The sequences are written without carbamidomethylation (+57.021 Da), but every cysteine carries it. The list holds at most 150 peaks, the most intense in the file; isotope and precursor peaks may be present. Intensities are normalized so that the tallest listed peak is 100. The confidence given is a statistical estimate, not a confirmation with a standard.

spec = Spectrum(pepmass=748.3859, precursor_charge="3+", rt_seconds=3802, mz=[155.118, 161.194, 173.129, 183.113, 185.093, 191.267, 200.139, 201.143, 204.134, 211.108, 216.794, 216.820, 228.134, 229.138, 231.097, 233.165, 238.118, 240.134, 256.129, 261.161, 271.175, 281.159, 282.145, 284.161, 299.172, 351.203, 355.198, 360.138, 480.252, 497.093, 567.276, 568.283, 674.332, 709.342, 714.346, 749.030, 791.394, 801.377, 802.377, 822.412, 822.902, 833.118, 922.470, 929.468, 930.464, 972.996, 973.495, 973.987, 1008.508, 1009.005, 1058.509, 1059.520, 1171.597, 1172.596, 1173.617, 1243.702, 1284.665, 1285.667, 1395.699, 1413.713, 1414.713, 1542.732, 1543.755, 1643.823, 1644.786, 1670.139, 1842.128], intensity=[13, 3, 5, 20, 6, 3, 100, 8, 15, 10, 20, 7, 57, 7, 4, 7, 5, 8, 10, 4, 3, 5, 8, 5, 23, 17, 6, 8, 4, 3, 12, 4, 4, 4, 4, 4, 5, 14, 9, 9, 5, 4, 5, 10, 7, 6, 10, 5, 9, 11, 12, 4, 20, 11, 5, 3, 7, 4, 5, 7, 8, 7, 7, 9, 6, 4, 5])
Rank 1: NLATTVTEEILEKSFSEFGK
Assignment confidence: confident, 99%
Close rivals: nothing close
Elemental formula: C100H159N23O35; Monoisotopic mass: 2242.1369 Da; Error: -0.5 ppm; Backbone bonds with an ion: 13 of 19; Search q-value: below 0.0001; Precursor neutral mass: 2242.136 Da; Stretches of unproven order: N1-L2, T5-V6, T7-E8, E9-I10, S16-E17, G19-K20
Ions assigned: 204.134 y2, 351.203 y3, 567.276 y5, 714.346 y6, 801.377 y7, 929.468 y8, 1058.509 y9, 1171.597 y10, 1413.713 y12, 1643.823 y14, 822.412 y14++, 922.470 y16++, 972.996 y17++, 1008.508 y18++, 228.134 b2, 299.172 b3, 211.108 b2-NH3, 281.159 b3-H2O, 282.145 b3-NH3, 200.139 a2, 271.175 a3, 231.097 internal TE, 360.138 internal TEE, 201.143 a2 13C, 229.138 b2 13C, 568.283 y5 13C, 802.377 y7 13C, 930.464 y8 13C, 973.495 y17++ 13C, 1009.005 y18++ 13C, 1059.520 y9 13C, 1172.596 y10 13C, 1414.713 y12 13C

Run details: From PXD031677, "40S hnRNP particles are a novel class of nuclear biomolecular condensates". Taxon: Homo sapiens. Digestion: trypsin.